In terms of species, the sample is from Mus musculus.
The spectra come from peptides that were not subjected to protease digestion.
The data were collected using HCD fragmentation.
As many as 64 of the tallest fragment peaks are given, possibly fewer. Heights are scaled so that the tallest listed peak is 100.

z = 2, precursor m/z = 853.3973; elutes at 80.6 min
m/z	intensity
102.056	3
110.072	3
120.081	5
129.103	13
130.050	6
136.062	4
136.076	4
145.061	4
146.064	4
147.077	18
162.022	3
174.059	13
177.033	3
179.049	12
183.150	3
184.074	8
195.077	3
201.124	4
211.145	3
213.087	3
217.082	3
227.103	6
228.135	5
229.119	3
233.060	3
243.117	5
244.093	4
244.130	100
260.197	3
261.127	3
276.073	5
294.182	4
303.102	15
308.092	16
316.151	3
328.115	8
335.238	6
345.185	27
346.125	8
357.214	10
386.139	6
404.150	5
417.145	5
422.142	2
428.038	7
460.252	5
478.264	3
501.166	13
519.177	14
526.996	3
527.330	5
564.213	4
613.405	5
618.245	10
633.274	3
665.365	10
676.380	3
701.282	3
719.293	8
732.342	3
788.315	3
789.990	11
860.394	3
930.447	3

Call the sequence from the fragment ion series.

The precursor at m/z 853.3973 with charge 2+ has a neutral mass of 1704.780 Da.

The y series is read from the C-terminus and starts from water plus a proton (19.018):
y1 147.077: +128.059 = Q
y2 244.130: +97.053 = P
y3 357.214: +113.084 = L/I
From the last y ion up to MH+: 1348.57 = an unread stretch

b ions, from the N-terminus, starting at a proton (1.007):
b1 174.059: +173.052 = M with the terminal +42.01
b2 303.102: +129.043 = E
b3 404.150: +101.048 = T
b4 519.177: +115.027 = D
b5 618.245: +99.068 = V
b6 719.293: +101.048 = T

Across the two ladders, b 719.293 to the complement of y 357.214: 630.29 = an unread stretch

Together the steps give [Acetyl]-METDVT(630.29 Da)LPQ, with each open stretch written as its mass. Any L could be I.

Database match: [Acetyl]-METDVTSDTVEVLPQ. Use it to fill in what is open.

The gap of 630.29 is SDTVEV, calculated 630.286.
The whole peptide comes to 1704.776 Da, against 1704.780 measured.

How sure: almost certain, 99%
Matched peaks: 147.077 is y(1)+ | 244.130 is y(2)+ | 357.214 is y(3)+ | 174.059 is b(1)+ | 303.102 is b(2)+ | 404.150 is b(3)+ | 519.177 is b(4)+ | 618.245 is b(5)+ | 719.293 is b(6)+ | 130.050 is y(1)-NH3+ | 227.103 is y(2)-NH3+ | 386.139 is b(3)-H2O+ | 501.166 is b(4)-H2O+ | 701.282 is b(6)-H2O+ | 788.315 is b(7)-H2O+ | 146.064 is a(1)+ | 183.150 is internal LP-CO | 201.124 is internal VT | 211.145 is internal LP | 217.082 is internal TD | 229.119 is internal VE | 316.151 is internal TDV | 328.115 is internal ETD-H2O | 346.125 is internal ETD | 102.056 is immonium E